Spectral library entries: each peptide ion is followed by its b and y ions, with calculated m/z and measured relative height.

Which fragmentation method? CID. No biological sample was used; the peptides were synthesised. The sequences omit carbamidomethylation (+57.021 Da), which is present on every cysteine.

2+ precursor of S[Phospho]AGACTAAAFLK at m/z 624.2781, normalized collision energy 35
239.043	180	b2
260.197	330	y2
296.064	240	b3
310.692	10	y6(2+)
361.216	50	y7(2+)
367.101	250	b4
407.265	749	y3
441.231	50	y8(2+)
476.750	330	y9(2+)
478.302	679	y4
505.260	200	y10(2+)
527.132	160	b5
540.779	60	y11(2+)
549.340	470	y5
699.217	70	b7
721.424	669	y7
770.254	20	b8
841.291	40	b9
881.455	999	y8
952.492	310	y9
988.359	50	b10
1009.514	320	y10
1080.551	20	y11
1101.443	230	b11

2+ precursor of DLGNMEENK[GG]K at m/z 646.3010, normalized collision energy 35
229.118	110	b2
286.140	50	b3
389.251	100	y2
400.183	110	b4
446.713	60	y6(2+)
503.294	390	y3
531.223	220	b5
532.245	999	y8(2+)
573.248	20	b9(2+)
588.788	759	y9(2+)
632.336	350	y4
660.266	40	b6
761.379	559	y5
789.308	60	b7
892.419	350	y6
903.351	30	b8
1006.462	90	y7
1063.484	230	y8
1145.489	120	b9

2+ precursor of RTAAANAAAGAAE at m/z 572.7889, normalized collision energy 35
219.098	160	y2
258.156	10	b2
290.135	20	y3
329.193	40	b3
347.156	70	y4
364.196	20	b8(2+)
399.714	40	b9(2+)
400.230	50	b4
418.193	140	y5
428.225	300	b10(2+)
463.744	999	b11(2+)
471.267	80	b5
489.230	80	y6
499.262	759	b12(2+)
560.267	160	y7
585.310	40	b6
656.347	80	b7
674.310	70	y8
727.385	250	b8
745.348	30	y9
798.422	220	b9
855.443	100	b10
887.422	10	y11
926.480	480	b11
997.517	100	b12

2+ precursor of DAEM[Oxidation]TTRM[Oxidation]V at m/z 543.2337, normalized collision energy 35
187.071	60	b2
265.122	430	y2
316.114	120	b3
385.680	40	y6(2+)
411.177	80	b7(2+)
421.223	260	y3
450.202	410	y7(2+)
463.149	180	b4
484.694	999	b8(2+)
485.720	300	y8(2+)
522.270	280	y4
564.197	100	b5
623.318	350	y5
665.245	80	b6
770.354	290	y6
821.346	839	b7
899.396	50	y7
968.381	70	b8

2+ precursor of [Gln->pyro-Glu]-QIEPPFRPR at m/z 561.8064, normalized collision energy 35
175.119	10	y1
272.172	40	y2
288.174	10	y4(2+)
336.701	100	y5(2+)
385.227	999	y6(2+)
428.273	10	y3
449.748	10	y7(2+)
451.219	30	b4
575.341	20	y4
672.394	60	y5
769.447	20	y6
851.441	40	b7
948.494	10	b8

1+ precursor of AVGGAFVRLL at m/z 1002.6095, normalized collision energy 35
356.193	34	b5
401.287	46	y3
500.355	46	y4
503.261	195	b6
602.330	115	b7
647.424	46	y5
718.461	46	y6
758.431	999	b8
775.482	69	y7
832.504	103	y8
871.515	356	b9
931.572	69	y9

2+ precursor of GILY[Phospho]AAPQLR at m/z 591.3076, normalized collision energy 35
175.119	10	y1
284.197	40	b3
288.203	60	y2
416.262	30	y3
506.255	719	y8(2+)
513.314	999	y4
527.227	210	b4
562.797	30	y9(2+)
584.352	240	y5
598.264	40	b5
655.389	250	y6
669.301	779	b6
766.354	30	b7
894.412	90	b8
898.418	200	y7
1007.496	70	b9
1011.502	40	y8

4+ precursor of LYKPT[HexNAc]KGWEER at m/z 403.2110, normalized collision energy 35
175.119	30	y1
277.155	40	b2
304.162	40	y2
312.180	10	b6(3+)
338.656	20	y5(2+)
370.180	20	y7(3+)
433.204	20	y3
445.230	290	y9(3+)
496.277	10	b7(2+)
499.584	999	y10(3+)
502.302	190	b4
603.293	80	y8(2+)
619.283	20	y4
676.305	30	y5
804.400	10	y6

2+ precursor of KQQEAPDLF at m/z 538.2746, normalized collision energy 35
166.086	150	y1
257.161	30	b2
279.170	80	y2
341.680	10	b6(2+)
385.219	50	b3
394.197	20	y3
399.193	40	b7(2+)
455.735	689	b8(2+)
491.250	929	y4
514.262	240	b4
562.287	210	y5
585.299	999	b5
682.352	40	b6
691.330	40	y6
797.379	180	b7
819.388	40	y7
910.463	639	b8
947.447	20	y8

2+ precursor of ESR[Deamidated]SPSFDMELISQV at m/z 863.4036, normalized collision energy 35
333.177	370	y3
374.167	20	b3
446.261	90	y4
454.193	10	b8(2+)
461.199	90	b4
559.345	110	y5
640.777	120	b11(2+)
645.284	50	b6
688.388	280	y6
697.319	280	b12(2+)
740.835	30	b13(2+)
792.352	140	b7
798.882	70	y14(2+)
804.864	160	b14(2+)
819.428	90	y7
907.379	70	b8
934.455	190	y8
1038.420	90	b9
1081.523	50	y9
1167.462	210	b10
1168.555	120	y10
1265.608	340	y11
1280.546	130	b11
1352.640	70	y12
1393.630	999	b12
1480.662	90	b13

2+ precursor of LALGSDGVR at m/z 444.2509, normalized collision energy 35
175.119	20	y1
185.128	360	b2
298.213	140	b3
331.209	70	y3
352.190	579	y7(2+)
355.234	40	b4
387.709	30	y8(2+)
533.268	130	y5
557.293	20	b6
590.289	539	y6
703.373	999	y7
713.383	20	b8
774.410	80	y8

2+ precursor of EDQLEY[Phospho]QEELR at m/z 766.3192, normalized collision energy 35
288.203	110	y2
337.677	30	y5(2+)
373.135	110	b3
417.246	170	y3
486.219	120	b4
523.713	20	y7(2+)
546.288	190	y4
580.255	270	y8(2+)
615.262	90	b5
644.284	170	y9(2+)
674.347	340	y5
701.798	30	y10(2+)
858.292	60	b6
917.376	999	y6
986.350	40	b7
1046.419	599	y7
1115.393	50	b8
1159.503	300	y8
1244.435	40	b9
1357.520	50	b10